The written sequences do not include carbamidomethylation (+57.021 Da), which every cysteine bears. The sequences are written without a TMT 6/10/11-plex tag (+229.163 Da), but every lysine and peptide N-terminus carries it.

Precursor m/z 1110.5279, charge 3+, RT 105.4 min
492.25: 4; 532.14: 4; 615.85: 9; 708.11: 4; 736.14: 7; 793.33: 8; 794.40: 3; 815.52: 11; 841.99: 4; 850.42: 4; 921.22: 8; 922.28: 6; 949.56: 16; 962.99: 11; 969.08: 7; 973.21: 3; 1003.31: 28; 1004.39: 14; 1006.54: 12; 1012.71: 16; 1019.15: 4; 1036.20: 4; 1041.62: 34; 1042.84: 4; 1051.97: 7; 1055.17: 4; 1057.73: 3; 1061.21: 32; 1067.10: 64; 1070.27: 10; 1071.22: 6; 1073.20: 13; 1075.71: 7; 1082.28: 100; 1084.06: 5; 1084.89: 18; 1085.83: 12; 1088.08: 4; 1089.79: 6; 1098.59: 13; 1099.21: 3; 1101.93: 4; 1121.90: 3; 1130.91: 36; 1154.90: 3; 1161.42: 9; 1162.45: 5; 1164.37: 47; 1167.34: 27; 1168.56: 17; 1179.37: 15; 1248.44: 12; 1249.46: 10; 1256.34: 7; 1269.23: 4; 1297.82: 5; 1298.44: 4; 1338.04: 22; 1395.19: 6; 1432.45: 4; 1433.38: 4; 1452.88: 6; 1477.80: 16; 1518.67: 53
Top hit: FDPFGPIGTSPSGPNPDHLPPPGYDDMYL - 99%
Modifications: only the fixed ones
Chemical formula: C151[13C]4H218N33[15N]O46S
Monoisotopic mass: 3328.5590 Da
Error: +0.9 ppm
Cleavages seen: 15 of 28
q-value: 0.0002
Source protein: Proteasome inhibitor PI31 subunit (Psmf1, Q8BHL8)
Residues: 243-271
Stretches of unproven order: F1-D2, P3-F4, P6-I7, G8-T9, P11-S12, P14-N15, P16-L19, P22-Y24, D26-M27, Y28-L29
Peaks accounted for:
492.25: 4 = b(2)+; 532.14: 4 = n/a; 615.85: 9 = n/a; 708.11: 4 = n/a; 736.14: 7 = b(4)+; 793.33: 8 = b(5)+; 794.40: 3 = b(5)+ iso1; 815.52: 11 = y(14)++; 841.99: 4 = n/a; 850.42: 4 = n/a; 921.22: 8 = y(16)++; 922.28: 6 = n/a; 949.56: 16 = y(17)++; 962.99: 11 = n/a; 969.08: 7 = n/a; 973.21: 3 = y(8)+; 1003.31: 28 = b(7)+; 1004.39: 14 = b(7)+ iso1; 1006.54: 12 = n/a; 1012.71: 16 = n/a; 1019.15: 4 = n/a; 1036.20: 4 = n/a; 1041.62: 34 = y(19)++; 1042.84: 4 = n/a; 1051.97: 7 = n/a; 1055.17: 4 = n/a; 1057.73: 3 = n/a; 1061.21: 32 = n/a; 1067.10: 64 = n/a; 1070.27: 10 = y(9)+; 1071.22: 6 = y(9)+ iso1; 1073.20: 13 = n/a; 1075.71: 7 = n/a; 1082.28: 100 = b(19)++; 1084.06: 5 = n/a; 1084.89: 18 = y(20)++; 1085.83: 12 = n/a; 1088.08: 4 = n/a; 1089.79: 6 = n/a; 1098.59: 13 = n/a; 1099.21: 3 = n/a; 1101.93: 4 = n/a; 1121.90: 3 = n/a; 1130.91: 36 = b(20)++; 1154.90: 3 = n/a; 1161.42: 9 = b(9)+; 1162.45: 5 = b(9)+ iso1; 1164.37: 47 = y(22)++; 1167.34: 27 = y(10)+; 1168.56: 17 = n/a; 1179.37: 15 = b(21)++; 1248.44: 12 = b(10)+; 1249.46: 10 = b(10)+ iso1; 1256.34: 7 = n/a; 1269.23: 4 = y(24)++; 1297.82: 5 = n/a; 1298.44: 4 = n/a; 1338.04: 22 = b(24)++; 1395.19: 6 = b(25)++; 1432.45: 4 = b(12)+; 1433.38: 4 = b(12)+ iso1; 1452.88: 6 = n/a; 1477.80: 16 = n/a; 1518.67: 53 = b(27)++

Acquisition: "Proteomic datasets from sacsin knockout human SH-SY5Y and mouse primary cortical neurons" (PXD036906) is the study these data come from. Taxonomy: Mus musculus. The protease used was trypsin. The method of fragmentation was CID. Expect fragment mass errors of up to 0.5 m/z.